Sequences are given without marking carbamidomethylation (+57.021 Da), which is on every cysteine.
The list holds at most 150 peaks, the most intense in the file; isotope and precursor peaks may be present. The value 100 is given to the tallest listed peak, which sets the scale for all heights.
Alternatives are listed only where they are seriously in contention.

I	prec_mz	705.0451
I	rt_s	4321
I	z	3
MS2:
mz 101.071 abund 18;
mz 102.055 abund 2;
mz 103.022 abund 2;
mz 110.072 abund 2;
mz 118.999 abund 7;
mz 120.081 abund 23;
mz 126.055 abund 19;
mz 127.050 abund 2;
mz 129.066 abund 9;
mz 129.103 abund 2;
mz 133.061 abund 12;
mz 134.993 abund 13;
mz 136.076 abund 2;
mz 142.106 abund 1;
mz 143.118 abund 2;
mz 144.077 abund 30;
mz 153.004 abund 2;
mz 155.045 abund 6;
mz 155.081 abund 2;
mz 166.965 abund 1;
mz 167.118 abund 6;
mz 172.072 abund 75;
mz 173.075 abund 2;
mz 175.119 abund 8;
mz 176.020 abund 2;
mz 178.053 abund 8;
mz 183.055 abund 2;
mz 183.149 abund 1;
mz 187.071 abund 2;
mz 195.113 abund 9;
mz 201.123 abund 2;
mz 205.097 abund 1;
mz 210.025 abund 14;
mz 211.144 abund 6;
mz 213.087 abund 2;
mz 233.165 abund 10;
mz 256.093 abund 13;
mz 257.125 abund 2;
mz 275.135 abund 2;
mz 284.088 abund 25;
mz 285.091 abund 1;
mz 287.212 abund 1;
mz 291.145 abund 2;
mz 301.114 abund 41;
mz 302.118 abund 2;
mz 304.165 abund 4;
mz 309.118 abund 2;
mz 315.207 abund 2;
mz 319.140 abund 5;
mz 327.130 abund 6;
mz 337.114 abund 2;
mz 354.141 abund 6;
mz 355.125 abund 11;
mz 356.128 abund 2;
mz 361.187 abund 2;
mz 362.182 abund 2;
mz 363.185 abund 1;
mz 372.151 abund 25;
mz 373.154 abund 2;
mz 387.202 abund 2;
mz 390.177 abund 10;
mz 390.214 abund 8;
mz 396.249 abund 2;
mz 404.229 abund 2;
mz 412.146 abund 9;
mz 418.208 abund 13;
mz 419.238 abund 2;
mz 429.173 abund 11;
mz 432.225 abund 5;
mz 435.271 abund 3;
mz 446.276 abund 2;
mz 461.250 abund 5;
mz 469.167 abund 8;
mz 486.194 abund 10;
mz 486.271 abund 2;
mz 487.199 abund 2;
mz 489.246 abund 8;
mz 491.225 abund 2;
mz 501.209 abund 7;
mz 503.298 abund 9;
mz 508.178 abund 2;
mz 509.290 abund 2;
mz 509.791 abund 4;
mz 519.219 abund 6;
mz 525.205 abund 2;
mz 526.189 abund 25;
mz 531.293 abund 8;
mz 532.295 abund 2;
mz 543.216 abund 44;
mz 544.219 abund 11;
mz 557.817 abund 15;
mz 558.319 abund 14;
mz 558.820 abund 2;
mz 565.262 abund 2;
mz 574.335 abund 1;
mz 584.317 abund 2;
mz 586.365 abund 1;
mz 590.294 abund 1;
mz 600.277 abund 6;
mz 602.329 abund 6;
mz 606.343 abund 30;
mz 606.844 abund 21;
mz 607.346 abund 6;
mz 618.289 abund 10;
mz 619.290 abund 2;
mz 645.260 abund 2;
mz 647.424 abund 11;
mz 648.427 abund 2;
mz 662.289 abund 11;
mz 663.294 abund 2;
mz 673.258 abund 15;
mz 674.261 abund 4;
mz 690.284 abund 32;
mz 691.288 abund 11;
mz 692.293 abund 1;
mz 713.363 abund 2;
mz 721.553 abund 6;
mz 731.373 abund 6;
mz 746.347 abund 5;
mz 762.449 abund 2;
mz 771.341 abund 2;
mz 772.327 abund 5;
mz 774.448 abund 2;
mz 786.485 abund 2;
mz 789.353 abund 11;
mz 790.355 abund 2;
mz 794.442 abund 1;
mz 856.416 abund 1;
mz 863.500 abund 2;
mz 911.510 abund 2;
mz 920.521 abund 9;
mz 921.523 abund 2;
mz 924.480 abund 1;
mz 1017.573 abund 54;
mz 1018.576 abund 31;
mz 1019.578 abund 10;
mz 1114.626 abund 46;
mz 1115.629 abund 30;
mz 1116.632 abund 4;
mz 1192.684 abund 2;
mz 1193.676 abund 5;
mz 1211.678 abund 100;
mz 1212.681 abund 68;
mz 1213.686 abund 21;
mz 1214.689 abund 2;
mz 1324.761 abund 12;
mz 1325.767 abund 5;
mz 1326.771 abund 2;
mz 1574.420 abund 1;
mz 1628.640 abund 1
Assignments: 101.071: immonium Q, 102.055: immonium E, 120.081: immonium F, 129.066: int. AG, 144.077: a1+, 155.081: int. PG, 167.118: int. PP-CO, 172.072: b1+, 173.075: b1+ 13C, 175.119: y1+, 183.149: int. LP-CO, 195.113: int. PP, 205.097: int. GF, 211.144: int. LP, 284.088: b2-NH3+, 285.091: b2-NH3+ 13C, 301.114: b2+, 302.118: b2+ 13C, 304.165: int. GFV, 319.140: int. GGGF, 354.141: b3-H2O+, 355.125: b3-NH3+, 356.128: b3-NH3+ 13C, 361.187: int. GGFV, 372.151: b3+, 373.154: b3+ 13C, 412.146: b4-NH3+, 429.173: b4+, 435.271: y3+, 469.167: b5-NH3+, 486.194: b5+, 487.199: b5+ 13C, 509.290: y9++, 525.205: b6-H2O+, 526.189: b6-NH3+, 543.216: b6+, 544.219: b6+ 13C, 557.817: y10++, 558.319: y10++ 13C, 558.820: y10++ 13C2, 565.262: int. PPPGTD, 606.343: y11++, 606.844: y11++ 13C, 607.346: y11++ 13C2, 647.424: y5+, 648.427: y5+ 13C, 662.289: a7+, 663.294: a7+ 13C, 673.258: b7-NH3+, 674.261: b7-NH3+ 13C, 690.284: b7+, 691.288: b7+ 13C, 692.293: b7+ 13C2, 762.449: y6+, 771.341: b8-H2O+, 772.327: b8-NH3+, 789.353: b8+, 790.355: b8+ 13C, 863.500: y7+, 920.521: y8+, 921.523: y8+ 13C, 1017.573: y9+, 1018.576: y9+ 13C, 1019.578: y9+ 13C2, 1114.626: y10+, 1115.629: y10+ 13C, 1116.632: y10+ 13C2, 1193.676: y11-H2O+, 1211.678: y11+, 1212.681: y11+ 13C, 1213.686: y11+ 13C2, 1214.689: y11+ 13C3, 1324.761: y12+, 1325.767: y12+ 13C, 1326.771: y12+ 13C2
Assignment: [Carbamyl]-QEAGGGFVLPPPGTDLVFLR (confidence 0.99)
Mods: carbamylation on the N-terminus
Theoretical neutral mass: 2112.1004 Da
Protein match: Methyl-CpG-binding domain protein 1 (MBD1, Q9UIS9)
Position in protein: 441-460
Precursor neutral mass: 2112.113 Da
Stretches of unproven order: L16-V17, F18-L19

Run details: Source organism: Homo sapiens. Sample conditions: strain: U2OS; material: cells; method: Q Exactive HF; fraction: F5. The proteins had been digested by trypsin. The spectra were recorded with HCD fragmentation.